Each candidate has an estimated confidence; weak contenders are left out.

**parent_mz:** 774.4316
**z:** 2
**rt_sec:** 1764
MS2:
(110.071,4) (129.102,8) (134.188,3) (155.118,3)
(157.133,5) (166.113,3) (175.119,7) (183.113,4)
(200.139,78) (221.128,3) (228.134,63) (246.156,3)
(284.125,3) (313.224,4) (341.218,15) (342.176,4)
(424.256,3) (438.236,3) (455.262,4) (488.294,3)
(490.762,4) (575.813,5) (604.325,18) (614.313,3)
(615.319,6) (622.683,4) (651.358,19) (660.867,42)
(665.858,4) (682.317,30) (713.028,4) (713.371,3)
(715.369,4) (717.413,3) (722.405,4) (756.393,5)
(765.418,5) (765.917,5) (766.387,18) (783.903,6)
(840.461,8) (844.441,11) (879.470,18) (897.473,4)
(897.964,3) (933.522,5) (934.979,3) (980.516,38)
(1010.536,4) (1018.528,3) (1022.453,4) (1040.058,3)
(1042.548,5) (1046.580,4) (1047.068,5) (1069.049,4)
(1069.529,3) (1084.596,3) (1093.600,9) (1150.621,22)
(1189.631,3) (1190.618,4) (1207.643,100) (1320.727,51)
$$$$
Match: NIIGGLTLDYNKAR (99%)
Chemical formula: C68H114N20O21; Calculated monoisotopic mass: 1546.8467 Da; Error: +1.2 ppm; Share of listed intensity explained: 75%; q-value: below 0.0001; Source protein: ATP synthase gamma chain (atpG, B2UNX5); Taxon: Akkermansia muciniphila; Order not fixed by the main ion series: N11-K12
What each peak is:
y1	175.119
a2	200.139
b2	228.134
y2	246.156
a3	313.224
b3	341.218
b5-NH3	438.236
b5	455.262
y4	488.294
y8++	490.762
y10++	575.813
y11++	604.325
y5	651.358
y12++	660.867
y13++	717.413
precursor-H2O++	765.418
precursor-NH3++	765.917
y6	766.387
y7	879.470
y8	980.516
b10-H2O	1042.548
y9	1093.600
y10	1150.621
y11-H2O	1189.631
y11-NH3	1190.618
y11	1207.643
y12	1320.727

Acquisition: The sample derives from Akkermansia muciniphila ATCC BAA-835. The proteins underwent trypsin digestion. MS2 spectra: HCD, acquired on Orbitrap Exploris 480.